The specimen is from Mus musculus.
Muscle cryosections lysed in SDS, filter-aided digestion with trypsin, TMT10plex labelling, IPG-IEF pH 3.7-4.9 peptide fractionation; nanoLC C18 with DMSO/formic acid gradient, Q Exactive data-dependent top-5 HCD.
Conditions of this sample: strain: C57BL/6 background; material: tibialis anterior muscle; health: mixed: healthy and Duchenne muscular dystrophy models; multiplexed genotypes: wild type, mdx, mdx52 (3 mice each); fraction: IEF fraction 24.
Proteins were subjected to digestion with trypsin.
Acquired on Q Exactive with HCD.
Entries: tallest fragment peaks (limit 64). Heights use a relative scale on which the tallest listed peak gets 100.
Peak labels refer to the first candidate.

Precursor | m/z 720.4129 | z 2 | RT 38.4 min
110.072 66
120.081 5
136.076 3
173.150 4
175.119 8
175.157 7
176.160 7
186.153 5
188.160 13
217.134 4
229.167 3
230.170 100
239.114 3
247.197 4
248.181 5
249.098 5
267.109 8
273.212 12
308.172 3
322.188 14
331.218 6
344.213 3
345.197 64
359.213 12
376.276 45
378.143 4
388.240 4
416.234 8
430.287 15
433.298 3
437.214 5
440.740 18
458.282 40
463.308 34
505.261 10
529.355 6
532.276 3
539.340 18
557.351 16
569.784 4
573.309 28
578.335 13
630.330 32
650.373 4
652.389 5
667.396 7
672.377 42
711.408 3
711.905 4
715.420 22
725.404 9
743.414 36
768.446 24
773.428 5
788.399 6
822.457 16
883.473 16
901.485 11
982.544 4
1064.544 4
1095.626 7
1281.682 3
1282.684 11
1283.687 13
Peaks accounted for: [(376.28, "y1 +K(tmt)"), (539.34, "y2 +Y"), (667.40, "y3 +Q"), (768.45, "y4 +T"), (883.47, "y5 +D"), (982.54, "y6 +V"), (1095.63, "y7 +L"), (345.20, "b1 +(tmt)-D"), (458.28, "b2 +L"), (557.35, "b3 +V"), (672.38, "b4 +D"), (773.43, "b5 +T"), (901.49, "b6 +Q"), (1064.54, "b7 +Y"), (650.37, "y3-NH3"), (430.29, "a2"), (529.36, "a3"), (711.41, "precursor-H2O++"), (711.91, "precursor-NH3++"), (136.08, "immonium Y"), (230.17, "intact tag")]
Rank 1: (tmt)-DLVDTQYK(tmt) - high, 99%
PTMs: a TMT 6/10/11-plex tag on the N-terminus and a TMT 6/10/11-plex tag on K8; Bonds covered: 7 of 7; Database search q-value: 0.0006; Taxon: Mus musculus; Neutral mass: 1438.811 Da